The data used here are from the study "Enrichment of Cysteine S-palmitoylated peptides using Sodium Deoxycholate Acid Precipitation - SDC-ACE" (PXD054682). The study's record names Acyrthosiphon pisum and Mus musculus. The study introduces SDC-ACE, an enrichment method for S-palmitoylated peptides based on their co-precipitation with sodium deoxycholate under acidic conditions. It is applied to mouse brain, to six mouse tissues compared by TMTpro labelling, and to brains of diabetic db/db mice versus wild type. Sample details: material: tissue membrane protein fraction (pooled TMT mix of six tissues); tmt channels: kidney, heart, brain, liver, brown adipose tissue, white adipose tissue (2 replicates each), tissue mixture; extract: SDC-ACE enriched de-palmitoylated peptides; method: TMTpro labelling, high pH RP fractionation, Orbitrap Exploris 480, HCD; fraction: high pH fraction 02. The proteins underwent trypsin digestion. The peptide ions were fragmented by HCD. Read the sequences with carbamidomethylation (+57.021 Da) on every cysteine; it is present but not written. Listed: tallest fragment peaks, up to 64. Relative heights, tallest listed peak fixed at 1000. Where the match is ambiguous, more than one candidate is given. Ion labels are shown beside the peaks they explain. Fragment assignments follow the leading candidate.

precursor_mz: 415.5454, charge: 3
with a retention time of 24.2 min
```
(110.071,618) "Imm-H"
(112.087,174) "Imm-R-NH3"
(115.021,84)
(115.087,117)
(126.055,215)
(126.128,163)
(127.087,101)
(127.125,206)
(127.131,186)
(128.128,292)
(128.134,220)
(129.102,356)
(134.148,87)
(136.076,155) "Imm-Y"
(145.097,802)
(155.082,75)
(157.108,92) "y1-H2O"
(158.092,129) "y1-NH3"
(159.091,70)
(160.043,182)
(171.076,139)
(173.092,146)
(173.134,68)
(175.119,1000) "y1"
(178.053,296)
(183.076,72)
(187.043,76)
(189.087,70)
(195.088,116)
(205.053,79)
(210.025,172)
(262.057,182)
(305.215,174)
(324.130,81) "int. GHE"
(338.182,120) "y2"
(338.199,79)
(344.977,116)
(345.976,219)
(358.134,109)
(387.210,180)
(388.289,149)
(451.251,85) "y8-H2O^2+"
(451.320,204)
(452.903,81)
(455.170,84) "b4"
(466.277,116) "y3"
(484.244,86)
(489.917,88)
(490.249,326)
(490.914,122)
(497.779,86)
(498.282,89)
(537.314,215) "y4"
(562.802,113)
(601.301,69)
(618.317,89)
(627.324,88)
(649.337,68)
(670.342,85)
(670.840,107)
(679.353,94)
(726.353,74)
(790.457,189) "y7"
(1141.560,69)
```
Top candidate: MGHEPGVAKYR
How sure: firm
Molecular formula: C54H85N17O15S
Monoisotopic mass: 1243.6132 Da
Precursor mass error: +1.0 ppm
Protein: Claudin-11 (Cldn11, Q60771)
Location: 108-118
Observed mass: 1243.614 Da
Order not fixed by the main ion series: M1-E4, P5-V7